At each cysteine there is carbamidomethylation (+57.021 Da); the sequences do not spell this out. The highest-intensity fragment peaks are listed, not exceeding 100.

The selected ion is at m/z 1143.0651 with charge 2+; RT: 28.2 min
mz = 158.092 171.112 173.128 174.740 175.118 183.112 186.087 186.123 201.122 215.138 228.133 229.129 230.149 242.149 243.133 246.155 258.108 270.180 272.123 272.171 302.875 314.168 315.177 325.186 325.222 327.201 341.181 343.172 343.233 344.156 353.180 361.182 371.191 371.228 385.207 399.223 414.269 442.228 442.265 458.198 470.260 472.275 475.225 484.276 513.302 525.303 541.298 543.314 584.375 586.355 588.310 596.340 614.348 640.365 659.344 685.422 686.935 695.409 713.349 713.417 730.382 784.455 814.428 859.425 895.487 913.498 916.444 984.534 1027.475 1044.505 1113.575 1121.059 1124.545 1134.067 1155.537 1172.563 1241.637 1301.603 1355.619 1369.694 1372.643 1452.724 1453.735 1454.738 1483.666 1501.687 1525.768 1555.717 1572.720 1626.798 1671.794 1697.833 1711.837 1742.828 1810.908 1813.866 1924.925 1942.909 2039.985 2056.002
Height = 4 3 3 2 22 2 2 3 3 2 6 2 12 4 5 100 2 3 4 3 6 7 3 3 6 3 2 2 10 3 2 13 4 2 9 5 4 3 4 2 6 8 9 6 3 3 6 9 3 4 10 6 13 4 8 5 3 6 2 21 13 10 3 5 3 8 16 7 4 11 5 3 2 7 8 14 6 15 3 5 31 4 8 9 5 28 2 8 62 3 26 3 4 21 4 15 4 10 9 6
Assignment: TKLEAAVAEAEQQGEAALNDAR - 0.99
Modified residues: none
Formula: C94H157N29O37
Error: -6.1 ppm
Matched intensity: 84%
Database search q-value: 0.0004
Observed mass: 2284.116 Da
Order taken from the database: T1-K2
Fragment matches: 175.12 (y1), 246.16 (y2), 361.18 (y3), 475.23 (y4), 588.31 (y5), 659.34 (y6), 730.38 (y7), 859.43 (y8), 916.44 (y9), 1044.51 (y10), 1172.56 (y11), 1301.60 (y12), 1372.64 (y13), 1501.69 (y14), 1572.72 (y15), 1671.79 (y16), 1742.83 (y17), 1813.87 (y18), 1942.91 (y19), 2056.00 (y20), 230.15 (b2), 343.23 (b3), 472.28 (b4), 543.31 (b5), 614.35 (b6), 713.42 (b7), 784.46 (b8), 913.50 (b9), 984.53 (b10), 1113.58 (b11), 1241.64 (b12), 1369.69 (b13), 1626.80 (b16), 1697.83 (b17), 1810.91 (b18), 2039.99 (b20), 158.09 (y1-NH3), 229.13 (y2-NH3), 343.17 (y3-H2O), 344.16 (y3-NH3), 458.20 (y4-NH3), 1027.48 (y10-NH3), 1155.54 (y11-NH3), 1355.62 (y13-NH3), 1483.67 (y14-H2O), 325.22 (b3-H2O), 525.30 (b5-H2O), 596.34 (b6-H2O), 695.41 (b7-H2O), 895.49 (b9-H2O), 586.36 (a6), 685.42 (a7), 1134.07 (parent-H2O 2+), 171.11 (internal AV), 186.09 (internal QG), 215.14 (internal LE-CO), 228.13 (internal LN), 242.15 (internal AAV), 243.13 (internal LE), 258.11 (internal EQ), 272.12 (internal EAA), 314.17 (internal LEA), 371.19 (internal EAAV), 371.23 (internal KLE), 385.21 (internal LEAA), 442.27 (internal KLEA)

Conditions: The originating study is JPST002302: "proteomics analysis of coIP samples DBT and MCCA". Organism(s): Mus musculus. Co-immunoprecipitation proteomics from mouse hearts to examine interaction partners of BCKDH complex component DBT and of MCCA in wild type versus mitolnc-deficient mice. Specific antibody pull-downs are compared with IgG control pull-downs, with three biological replicates per group, each analysed as several runs. Proteins were digested with trypsin. Instrument used: Q Exactive. Fragmentation used: HCD.